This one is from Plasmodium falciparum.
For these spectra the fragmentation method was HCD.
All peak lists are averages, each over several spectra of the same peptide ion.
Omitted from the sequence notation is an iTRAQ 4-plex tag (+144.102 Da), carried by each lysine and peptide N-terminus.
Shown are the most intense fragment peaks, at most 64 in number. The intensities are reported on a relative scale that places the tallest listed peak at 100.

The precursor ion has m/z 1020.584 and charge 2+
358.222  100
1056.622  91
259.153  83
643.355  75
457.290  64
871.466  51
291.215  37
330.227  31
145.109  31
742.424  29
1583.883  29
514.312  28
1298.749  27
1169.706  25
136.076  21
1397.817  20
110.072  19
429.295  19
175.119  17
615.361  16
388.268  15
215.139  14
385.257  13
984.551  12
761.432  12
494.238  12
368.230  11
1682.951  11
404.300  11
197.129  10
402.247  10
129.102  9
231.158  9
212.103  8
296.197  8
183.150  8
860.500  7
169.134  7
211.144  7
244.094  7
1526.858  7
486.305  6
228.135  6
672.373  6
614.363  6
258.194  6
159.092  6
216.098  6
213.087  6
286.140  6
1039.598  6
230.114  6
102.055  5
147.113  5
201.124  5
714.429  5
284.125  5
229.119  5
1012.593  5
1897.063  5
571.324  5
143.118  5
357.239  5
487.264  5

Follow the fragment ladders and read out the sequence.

The precursor appears at m/z 1020.584 with charge 2+; its neutral mass is 2039.153 Da.

The y series is read from the C-terminus and starts from water plus a proton (19.018):
y1 175.119: +156.101 = R
y3 385.257: +210.138 = a gap that could be L/I + P
y4 486.305: +101.048 = T
y5 614.363: +128.058 = Q
y6 761.432: +147.069 = F
y7 860.500: +99.068 = V
y9 1056.622: +196.122 = a gap that could be P + V
y10 1169.706: +113.084 = L/I
y11 1298.749: +129.043 = E
y12 1397.817: +99.068 = V
y13 1526.858: +129.041 = E
y14 1583.883: +57.025 = G
y15 1682.951: +99.068 = V
Mass difference, last y ion to MH+: 357.21 = a gap that could be G + R, or N + V, after taking off the terminal +144.10

b ions read from the N-terminal end; the starting point is a proton (1.007):
b1 259.153: +258.146 = N with the terminal +144.10
b2 358.222: +99.069 = V
b3 457.290: +99.068 = V
b4 514.312: +57.022 = G
b5 643.355: +129.043 = E
b6 742.424: +99.069 = V
b7 871.466: +129.042 = E
b8 984.551: +113.085 = L/I

Combined: NVVGEVEL[196.122 Da]VFQT[210.138 Da]R. These steps give only the mass of each gap. Any L could be I.

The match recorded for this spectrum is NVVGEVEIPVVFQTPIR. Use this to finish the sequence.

Gap 196.122 -> PV (196.121)
Gap 210.138 -> PI (210.137)
Peptide mass: 2039.154 Da (calculated).

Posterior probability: 99%
Annotation:
102.055	immonium E
145.109	tag ion
169.134	int PV-CO
175.119	y1
183.150	int IP-CO
197.129	int PV
201.124	int EV-CO
211.144	int IP
212.103	int QT-H2O
229.119	int EV
230.114	int QT
231.158	a1
259.153	b1
286.140	int VGE
296.197	int PVV
330.227	a2
358.222	b2
368.230	y3-NH3
385.257	y3
429.295	a3
457.290	b3
486.305	y4
514.312	b4
571.324	int PVVFQ
614.363	y5
615.361	a5
643.355	b5
672.373	int PVVFQT
714.429	a6
742.424	b6
761.432	y6
860.500	y7
871.466	b7
984.551	b8
1039.598	y9-NH3
1056.622	y9
1169.706	y10
1298.749	y11
1397.817	y12
1526.858	y13
1583.883	y14
1682.951	y15